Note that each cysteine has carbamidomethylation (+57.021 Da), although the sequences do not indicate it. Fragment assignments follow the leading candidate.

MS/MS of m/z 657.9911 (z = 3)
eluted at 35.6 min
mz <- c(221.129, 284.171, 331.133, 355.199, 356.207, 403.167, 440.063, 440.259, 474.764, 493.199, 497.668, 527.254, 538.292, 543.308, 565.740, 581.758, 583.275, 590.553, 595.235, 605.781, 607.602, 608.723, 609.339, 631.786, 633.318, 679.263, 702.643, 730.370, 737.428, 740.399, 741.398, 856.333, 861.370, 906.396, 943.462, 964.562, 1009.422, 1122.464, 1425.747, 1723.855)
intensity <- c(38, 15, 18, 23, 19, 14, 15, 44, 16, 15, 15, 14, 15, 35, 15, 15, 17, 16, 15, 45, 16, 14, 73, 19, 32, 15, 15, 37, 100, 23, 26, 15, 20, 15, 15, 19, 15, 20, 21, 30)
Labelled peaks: y2 +HK = 284.171 | y4 +GV = 440.259 | y7 +PTV = 737.428 | y9 +NL = 964.562 | y14++ = 740.399 | y16 +ED = 1723.855 | b4 = 493.199 | b6 +GE = 679.263 | b10 = 1122.464 | y10-H2O++ = 538.292 | b8-H2O = 861.370 | a2 = 221.129 | internal-PTVG = 355.199
Rank 1: TFEDGELSENLPTVGVHK, very likely
Mods: none
Monoisotopic mass: 1970.9585 Da
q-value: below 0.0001
Protein: Tyrosine--tRNA ligase (tyrS, Q57DI5)
Species: Brucella abortus
Neutral mass: 1970.951 Da
Residues whose order the peaks leave open: T1-F2, E3-D4, G5-E6, L7-E9, P12-V14, G15-V16, H17-K18

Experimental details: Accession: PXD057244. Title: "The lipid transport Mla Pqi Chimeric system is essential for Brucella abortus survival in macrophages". The origin of the sample is Brucella abortus. Experimental condition: material: cell lysate; extract: Strep-tag affinity pull-down of MpcA (MagStrep XT beads). The enzyme used for digestion was trypsin. Instrument of acquisition: timsTOF Pro.